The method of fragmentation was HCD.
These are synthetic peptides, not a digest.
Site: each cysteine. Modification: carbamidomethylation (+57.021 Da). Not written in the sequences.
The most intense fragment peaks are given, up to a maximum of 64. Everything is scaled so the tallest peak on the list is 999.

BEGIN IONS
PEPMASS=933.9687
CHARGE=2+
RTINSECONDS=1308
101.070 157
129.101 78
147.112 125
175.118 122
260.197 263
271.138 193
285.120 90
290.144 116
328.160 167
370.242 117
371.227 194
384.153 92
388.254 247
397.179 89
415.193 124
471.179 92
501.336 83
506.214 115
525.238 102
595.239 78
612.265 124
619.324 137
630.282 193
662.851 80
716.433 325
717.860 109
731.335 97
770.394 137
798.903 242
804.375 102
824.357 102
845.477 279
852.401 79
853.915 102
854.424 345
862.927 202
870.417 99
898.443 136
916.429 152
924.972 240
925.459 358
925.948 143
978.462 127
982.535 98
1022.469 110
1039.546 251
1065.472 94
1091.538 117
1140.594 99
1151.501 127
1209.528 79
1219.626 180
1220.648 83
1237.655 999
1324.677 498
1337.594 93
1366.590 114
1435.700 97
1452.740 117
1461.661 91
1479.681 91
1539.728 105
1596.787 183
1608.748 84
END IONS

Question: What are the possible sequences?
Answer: {"AAQGSQSPTGHEGGTIQLK": 0.99}

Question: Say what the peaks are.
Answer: y12 (1237.655), y13 (1324.677), precursor-NH3++ (925.459), y17-NH3++ (854.424), y7 (716.433), y8 (845.477), y2 (260.197), y10 (1039.546), y3 (388.254), y16++ (798.903), precursor-H2O++ (924.972), y17++ (862.927), y3-NH3 (371.227), b3 (271.138), b7 (630.282), y16 (1596.787), y12-H2O (1219.626), b4 (328.160), imm(Q) (101.070), y12++ (619.324), y15++ (770.394), y18++ (898.443), b12 (1151.501), y1 (147.112), b5 (415.193), b7-H2O (612.265), y14 (1452.740), y3-H2O (370.242), b15 (1366.590), b11 (1022.469), y14-H2O++ (717.860), b17++ (804.375), b6-H2O (525.238), y17-H2O++ (853.915), y11 (1140.594), y9 (982.535), b16-H2O++ (731.335), y14-NH3 (1435.700), b16-H2O (1461.661), b16 (1479.681), b5-H2O (397.179), y4 (501.336), y12-NH3 (1220.648), y13++ (662.851), b18-NH3++ (852.401), y1-H2O (129.101)

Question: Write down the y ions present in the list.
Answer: y1, y2, y3, y4, y7, y8, y9, y10, y11, y12, y13, y14, y15, y16, y17 and y18.

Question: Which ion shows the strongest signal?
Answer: The peak at m/z 1237.655 is the ion y12, which here means the last 12 residues (PTGHEGGTIQLK), charge 1+.